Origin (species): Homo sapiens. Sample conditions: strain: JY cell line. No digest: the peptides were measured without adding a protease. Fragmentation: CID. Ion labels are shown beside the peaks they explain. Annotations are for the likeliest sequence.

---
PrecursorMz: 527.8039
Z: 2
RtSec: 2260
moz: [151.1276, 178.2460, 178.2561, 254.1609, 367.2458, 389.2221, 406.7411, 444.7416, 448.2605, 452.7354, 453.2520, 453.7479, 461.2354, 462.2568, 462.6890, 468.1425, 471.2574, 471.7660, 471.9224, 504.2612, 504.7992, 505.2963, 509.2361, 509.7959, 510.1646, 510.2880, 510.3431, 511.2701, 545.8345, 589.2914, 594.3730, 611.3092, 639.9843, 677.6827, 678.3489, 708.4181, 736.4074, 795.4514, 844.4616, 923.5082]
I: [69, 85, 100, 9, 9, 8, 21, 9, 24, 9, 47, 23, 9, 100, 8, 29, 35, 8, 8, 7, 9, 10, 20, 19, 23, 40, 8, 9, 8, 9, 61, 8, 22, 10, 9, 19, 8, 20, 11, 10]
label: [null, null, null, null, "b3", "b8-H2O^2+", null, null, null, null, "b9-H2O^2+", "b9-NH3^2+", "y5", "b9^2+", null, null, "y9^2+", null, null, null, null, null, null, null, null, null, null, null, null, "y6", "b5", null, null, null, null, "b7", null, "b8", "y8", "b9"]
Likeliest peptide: LPRVQGGSQL [0.99]
Mass error: +0.1 ppm
Protein match: AP-4 complex subunit mu-1 (AP4M1, O00189)
Organism: Homo sapiens
Neutral mass: 1053.593 Da